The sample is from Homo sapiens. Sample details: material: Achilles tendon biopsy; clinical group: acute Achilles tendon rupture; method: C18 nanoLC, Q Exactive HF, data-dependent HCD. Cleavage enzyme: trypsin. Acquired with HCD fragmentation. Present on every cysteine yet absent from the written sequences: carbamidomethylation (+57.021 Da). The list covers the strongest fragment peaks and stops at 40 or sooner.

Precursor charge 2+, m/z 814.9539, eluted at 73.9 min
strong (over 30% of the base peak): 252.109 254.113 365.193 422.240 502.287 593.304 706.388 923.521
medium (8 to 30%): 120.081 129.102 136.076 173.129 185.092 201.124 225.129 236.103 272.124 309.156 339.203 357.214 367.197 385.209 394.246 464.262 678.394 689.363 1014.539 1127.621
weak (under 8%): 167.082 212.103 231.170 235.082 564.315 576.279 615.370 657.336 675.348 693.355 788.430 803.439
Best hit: NHLVEIPPNLPSSLV
Reliability: 0.99
Elemental formula: C74H121N19O22
Theoretical neutral mass: 1627.8934 Da
Precursor mass error: -0.1 ppm
Intensity explained: 81%
Bonds covered: 9 of 14
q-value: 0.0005
Protein: Biglycan (BGN, P21810)
Position in protein: 148-162
Taxon: Homo sapiens
Peptide ends: one end was not made by the enzyme
Order taken from the database: N1-H2, P8-N9, P11-S13, L14-V15
Assigned peaks:
| m/z | ion |
|---|---|
| 167.082 | int. PS-H2O |
| 173.129 | int. SL-CO |
| 185.092 | int. PS |
| 201.124 | int. SL |
| 212.103 | int. PN |
| 231.170 | y2 |
| 235.082 | b2-NH3 |
| 252.109 | b2 |
| 254.113 | int. PSS-H2O |
| 272.124 | int. PSS |
| 309.156 | int. PPN |
| 365.193 | b3 |
| 385.209 | int. LPSS |
| 422.240 | int. IPPN |
| 464.262 | b4 |
| 502.287 | y5 |
| 564.315 | b10++ |
| 576.279 | b5-NH3 |
| 593.304 | b5 |
| 615.370 | y6 |
| 678.394 | a6 |
| 689.363 | b6-NH3 |
| 706.388 | b6 |
| 803.439 | b7 |
| 923.521 | y9 |
| 1014.539 | b9 |
| 1127.621 | b10 |